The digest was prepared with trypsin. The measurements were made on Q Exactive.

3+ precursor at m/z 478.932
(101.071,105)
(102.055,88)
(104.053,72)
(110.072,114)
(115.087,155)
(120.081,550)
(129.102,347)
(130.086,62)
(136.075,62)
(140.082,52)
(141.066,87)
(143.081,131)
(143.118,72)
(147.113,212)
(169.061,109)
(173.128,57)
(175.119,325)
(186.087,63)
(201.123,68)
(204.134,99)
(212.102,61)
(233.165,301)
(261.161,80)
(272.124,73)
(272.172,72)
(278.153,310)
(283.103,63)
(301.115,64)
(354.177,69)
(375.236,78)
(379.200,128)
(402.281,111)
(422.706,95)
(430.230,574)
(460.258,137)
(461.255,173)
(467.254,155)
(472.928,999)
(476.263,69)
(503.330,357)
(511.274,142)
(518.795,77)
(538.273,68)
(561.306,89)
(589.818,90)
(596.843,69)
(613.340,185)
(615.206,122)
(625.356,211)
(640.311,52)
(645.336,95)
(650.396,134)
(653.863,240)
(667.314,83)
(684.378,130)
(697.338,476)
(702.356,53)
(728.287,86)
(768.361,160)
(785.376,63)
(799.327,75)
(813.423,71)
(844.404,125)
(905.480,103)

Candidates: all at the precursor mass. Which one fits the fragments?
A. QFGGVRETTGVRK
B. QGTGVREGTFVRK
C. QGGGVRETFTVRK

Answer: C
b and y ions that find a matching peak: 4 for A, 7 for B and 11 for C.

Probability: 0.99
Fragment assignments:
- 147.113: y1
- 402.281: y3
- 503.330: y4
- 650.396: y5
- 518.795: y8²⁺
- 596.843: y10²⁺
- 625.356: y11²⁺
- 653.863: y12²⁺
- 186.087: b2
- 278.153: b6²⁺
- 785.376: b8
- 129.102: y1-H2O
- 130.086: y1-NH3
- 169.061: b2-NH3
- 283.103: b4-NH3
- 538.273: b6-NH3
- 667.314: b7-NH3
- 768.361: b8-NH3
- 101.071: a1
- 472.928: parent-H2O³⁺
- 173.128: internal TV-CO
- 201.123: internal TV
- 102.055: imm. E
- 120.081: imm. F